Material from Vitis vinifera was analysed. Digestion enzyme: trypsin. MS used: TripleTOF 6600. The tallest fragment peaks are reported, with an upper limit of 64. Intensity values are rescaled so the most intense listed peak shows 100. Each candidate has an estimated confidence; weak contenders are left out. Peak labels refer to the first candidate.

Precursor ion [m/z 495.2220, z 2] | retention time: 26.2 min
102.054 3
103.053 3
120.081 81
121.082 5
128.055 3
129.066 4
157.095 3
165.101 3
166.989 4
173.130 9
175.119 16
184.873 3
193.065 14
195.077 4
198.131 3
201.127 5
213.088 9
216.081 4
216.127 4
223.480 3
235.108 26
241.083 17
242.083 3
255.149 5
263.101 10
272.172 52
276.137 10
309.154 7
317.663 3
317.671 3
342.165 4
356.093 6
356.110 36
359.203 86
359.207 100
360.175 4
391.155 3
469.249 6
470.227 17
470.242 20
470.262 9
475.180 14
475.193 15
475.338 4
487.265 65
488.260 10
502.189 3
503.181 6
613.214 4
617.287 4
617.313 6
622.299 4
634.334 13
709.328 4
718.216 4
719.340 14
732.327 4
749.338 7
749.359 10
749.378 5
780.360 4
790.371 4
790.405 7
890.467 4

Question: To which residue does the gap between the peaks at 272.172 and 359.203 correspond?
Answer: A gap of 87.031 fits serine (S), residue mass 87.032.

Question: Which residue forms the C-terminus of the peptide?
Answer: That is arginine (R).

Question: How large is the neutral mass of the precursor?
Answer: Multiplying (m/z − 1.00728) by 2 gives a neutral mass of 988.429 Da.

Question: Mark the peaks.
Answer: y1 (175.12), y2 (272.17), y3 (359.20), y4 (487.27), y5 (634.33), y5²⁺ (317.67), y6 (749.36), b2 (241.08), b3 (356.11), b4 (503.18), y2-NH3 (255.15), y4-H2O (469.25), y4-NH3 (470.24), y5-NH3 (617.31), y5-NH3²⁺ (309.15), y6-NH3 (732.33), a2 (213.09), a4 (475.18), int(DF-CO) (235.11), int(DF) (263.10), int(FQ) (276.14), E immonium (102.05), F immonium (120.08), F immonium M+1 (121.08), b2 M+1 (242.08), y4 M+1 (488.26)

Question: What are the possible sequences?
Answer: [-17.0265]-QEDFQSPR
Conf.: near certain

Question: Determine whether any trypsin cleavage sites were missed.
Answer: Zero missed sites.